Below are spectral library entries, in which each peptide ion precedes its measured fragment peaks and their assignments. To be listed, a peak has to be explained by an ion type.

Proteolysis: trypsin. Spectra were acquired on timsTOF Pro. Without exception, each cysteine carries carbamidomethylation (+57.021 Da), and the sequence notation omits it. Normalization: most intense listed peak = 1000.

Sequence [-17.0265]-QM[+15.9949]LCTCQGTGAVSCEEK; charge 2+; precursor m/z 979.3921
m/z=259.07 | int=48 | annotation=b2
m/z=372.16 | int=88 | annotation=b3
m/z=405.20 | int=63 | annotation=y3
m/z=532.19 | int=266 | annotation=b4
m/z=550.17 | int=109 | annotation=internal CTCQ
m/z=565.23 | int=127 | annotation=y4
m/z=633.24 | int=222 | annotation=b5
m/z=652.26 | int=1000 | annotation=y5
m/z=751.32 | int=252 | annotation=y6
m/z=765.27 | int=73 | annotation=a6
m/z=775.26 | int=140 | annotation=b6-H2O
m/z=793.26 | int=47 | annotation=b6
m/z=822.36 | int=174 | annotation=y7
m/z=879.39 | int=355 | annotation=y8
m/z=921.33 | int=64 | annotation=b7
m/z=1037.45 | int=620 | annotation=y10
m/z=1061.39 | int=110 | annotation=b9-H2O
m/z=1079.40 | int=177 | annotation=b9
m/z=1119.39 | int=51 | annotation=b10-NH3
m/z=1136.42 | int=47 | annotation=b10
m/z=1165.51 | int=89 | annotation=y11
m/z=1306.50 | int=43 | annotation=b12
m/z=1325.54 | int=171 | annotation=y12
m/z=1426.61 | int=41 | annotation=y13
m/z=1586.62 | int=307 | annotation=y14
Match probability: 99%

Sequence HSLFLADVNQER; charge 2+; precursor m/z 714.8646
m/z=338.18 | int=47 | annotation=b3
m/z=485.25 | int=92 | annotation=b4
m/z=546.26 | int=49 | annotation=y4
m/z=563.29 | int=82 | annotation=b10^2
m/z=598.34 | int=71 | annotation=b5
m/z=645.34 | int=191 | annotation=y5
m/z=760.36 | int=115 | annotation=y6
m/z=784.40 | int=49 | annotation=b7
m/z=831.39 | int=155 | annotation=y7
m/z=944.48 | int=121 | annotation=y8
m/z=1091.55 | int=60 | annotation=y9
m/z=1092.55 | int=71 | annotation=y9 iso1
m/z=1125.56 | int=107 | annotation=b10
m/z=1204.64 | int=132 | annotation=y10
m/z=1291.66 | int=112 | annotation=y11
m/z=1428.72 | int=1000 | annotation=parent
Match probability: 99%

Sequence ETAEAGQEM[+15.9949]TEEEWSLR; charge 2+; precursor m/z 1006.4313
m/z=288.20 | int=13 | annotation=y2
m/z=375.23 | int=61 | annotation=y3
m/z=431.18 | int=24 | annotation=b4
m/z=474.22 | int=13 | annotation=a5
m/z=502.21 | int=74 | annotation=b5
m/z=541.22 | int=24 | annotation=b6-H2O
m/z=561.31 | int=94 | annotation=y4
m/z=687.29 | int=58 | annotation=b7
m/z=690.36 | int=49 | annotation=y5
m/z=746.82 | int=12 | annotation=y12-H2O^2
m/z=816.33 | int=17 | annotation=b8
m/z=819.40 | int=52 | annotation=y6
m/z=846.87 | int=21 | annotation=y14-H2O^2
m/z=855.88 | int=28 | annotation=y14^2
m/z=882.38 | int=13 | annotation=y15-H2O^2
m/z=891.38 | int=29 | annotation=y15^2
m/z=930.42 | int=15 | annotation=y7-H2O
m/z=974.43 | int=37 | annotation=parent-CH4SO^2
m/z=997.42 | int=89 | annotation=parent-H2O^2
m/z=1196.54 | int=16 | annotation=y9
m/z=1325.55 | int=26 | annotation=y10
m/z=1581.70 | int=71 | annotation=y13
m/z=2011.85 | int=1000 | annotation=parent
Match probability: 99%

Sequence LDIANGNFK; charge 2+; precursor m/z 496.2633
m/z=201.12 | int=29 | annotation=a2
m/z=229.12 | int=31 | annotation=b2
m/z=286.11 | int=58 | annotation=internal NGN
m/z=294.18 | int=109 | annotation=y2
m/z=300.15 | int=34 | annotation=internal DIA
m/z=342.20 | int=22 | annotation=b3
m/z=356.19 | int=18 | annotation=internal IANG
m/z=357.15 | int=43 | annotation=internal ANGN
m/z=391.20 | int=66 | annotation=y3-NH3
m/z=408.22 | int=101 | annotation=y3
m/z=433.18 | int=36 | annotation=internal NGNF
m/z=448.22 | int=51 | annotation=y4-NH3
m/z=465.24 | int=306 | annotation=y4
m/z=562.26 | int=163 | annotation=y5-NH3
m/z=579.29 | int=452 | annotation=y5
m/z=633.30 | int=171 | annotation=y6-NH3
m/z=650.32 | int=1000 | annotation=y6
m/z=763.41 | int=437 | annotation=y7
m/z=878.43 | int=441 | annotation=y8
Match probability: 99%

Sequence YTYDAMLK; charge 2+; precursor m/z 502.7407
m/z=237.12 | int=154 | annotation=a2
m/z=260.19 | int=158 | annotation=y2
m/z=265.12 | int=131 | annotation=b2
m/z=350.13 | int=743 | annotation=internal YDA
m/z=380.14 | int=538 | annotation=internal TYD
m/z=391.24 | int=289 | annotation=y3
m/z=431.20 | int=92 | annotation=internal DAML
m/z=451.18 | int=273 | annotation=internal TYDA
m/z=462.27 | int=504 | annotation=y4
m/z=481.17 | int=114 | annotation=internal YDAM
m/z=577.30 | int=491 | annotation=y5
m/z=740.36 | int=1000 | annotation=y6
m/z=841.41 | int=744 | annotation=y7
Match probability: 99%